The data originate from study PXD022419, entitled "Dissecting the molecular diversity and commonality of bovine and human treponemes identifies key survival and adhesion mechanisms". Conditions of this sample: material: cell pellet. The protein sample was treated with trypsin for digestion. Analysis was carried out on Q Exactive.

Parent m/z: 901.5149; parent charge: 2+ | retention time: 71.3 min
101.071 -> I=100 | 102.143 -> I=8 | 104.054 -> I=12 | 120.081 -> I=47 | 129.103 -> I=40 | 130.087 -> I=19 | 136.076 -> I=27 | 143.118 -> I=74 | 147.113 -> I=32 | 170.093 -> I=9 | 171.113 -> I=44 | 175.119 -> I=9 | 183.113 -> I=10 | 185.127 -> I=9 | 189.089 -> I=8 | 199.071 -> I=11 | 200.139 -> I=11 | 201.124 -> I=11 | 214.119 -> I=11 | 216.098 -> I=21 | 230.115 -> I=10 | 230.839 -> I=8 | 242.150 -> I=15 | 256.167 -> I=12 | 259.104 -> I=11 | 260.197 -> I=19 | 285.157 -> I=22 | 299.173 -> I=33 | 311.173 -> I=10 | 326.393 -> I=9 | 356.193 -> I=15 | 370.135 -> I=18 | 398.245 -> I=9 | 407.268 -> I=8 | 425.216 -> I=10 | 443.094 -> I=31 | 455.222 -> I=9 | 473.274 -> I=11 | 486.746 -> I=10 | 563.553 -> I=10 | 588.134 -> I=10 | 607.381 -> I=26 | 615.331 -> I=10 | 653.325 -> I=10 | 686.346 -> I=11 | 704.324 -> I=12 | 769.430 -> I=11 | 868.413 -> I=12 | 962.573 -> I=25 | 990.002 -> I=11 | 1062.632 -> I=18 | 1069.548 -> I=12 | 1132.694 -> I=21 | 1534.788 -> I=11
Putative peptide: GLQSGNIAVNLQSIFIK
Assignment confidence: confident, 98%
Calculated mass: 1801.0098 Da
Precursor error: +3.0 ppm
Intensity explained: 57%
Backbone bonds with an ion: 8 of 16
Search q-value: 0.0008
Neutral mass: 1801.015 Da
Ion assignments: 101.071 immonium Q; 120.081 immonium F; 129.103 y1-H2O+; 130.087 y1-NH3+; 143.118 a2+; 147.113 y1+; 171.113 b2+; 259.104 int. SGN; 260.197 y2+; 285.157 int. GNI; 299.173 b3+; 356.193 int. NLQ; 407.268 y3+; 425.216 b5-H2O+; 473.274 y8-NH3++; 607.381 y5+; 653.325 b7-NH3+; 962.573 y8+; 1132.694 y10+